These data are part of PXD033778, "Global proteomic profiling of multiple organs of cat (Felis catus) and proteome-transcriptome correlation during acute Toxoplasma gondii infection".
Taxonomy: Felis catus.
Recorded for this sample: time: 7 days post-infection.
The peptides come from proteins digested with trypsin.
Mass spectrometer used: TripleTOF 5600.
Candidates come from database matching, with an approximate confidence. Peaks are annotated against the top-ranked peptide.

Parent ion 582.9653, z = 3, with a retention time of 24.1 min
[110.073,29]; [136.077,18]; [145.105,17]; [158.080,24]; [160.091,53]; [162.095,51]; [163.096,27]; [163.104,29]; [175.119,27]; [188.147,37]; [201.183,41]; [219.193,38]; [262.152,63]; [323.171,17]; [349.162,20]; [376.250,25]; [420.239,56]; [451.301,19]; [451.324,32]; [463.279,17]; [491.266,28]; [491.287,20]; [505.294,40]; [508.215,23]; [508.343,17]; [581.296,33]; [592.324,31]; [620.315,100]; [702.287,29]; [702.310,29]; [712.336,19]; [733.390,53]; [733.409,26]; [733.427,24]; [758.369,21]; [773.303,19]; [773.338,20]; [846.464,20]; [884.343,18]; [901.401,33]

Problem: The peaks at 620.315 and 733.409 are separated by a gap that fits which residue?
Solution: Measured gap 113.094 versus residue mass 113.084: a match to leucine or isoleucine (L/I).

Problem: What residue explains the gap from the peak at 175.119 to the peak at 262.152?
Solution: The residue mass of serine (S) is 87.032, which matches the gap of 87.033.

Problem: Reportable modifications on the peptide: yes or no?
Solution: Yes, as follows: an iTRAQ 8-plex tag on the N-terminus.

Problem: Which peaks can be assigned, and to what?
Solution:
* 110.07 = imm H
* 175.12 = y1
* 262.15 = y2
* 420.24 = b1
* 463.28 = a2
* 508.22 = y4
* 592.32 = a3
* 620.32 = b3
* 702.31 = y6
* 733.41 = b4
* 773.34 = y7
* 901.40 = y8

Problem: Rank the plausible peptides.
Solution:
- [iTRAQ8plex]-DAELIQAGHMDSR: 0.90

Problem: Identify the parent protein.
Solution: Bromo domain-containing protein (BRD8, A0ABI7YX68), residues 125 to 137.

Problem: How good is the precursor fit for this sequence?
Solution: Theoretical m/z = 582.9631, thus error = +3.9 ppm.

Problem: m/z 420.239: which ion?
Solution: The annotation at m/z 420.239 is b1, which stands for the first residue (D), charge 1+.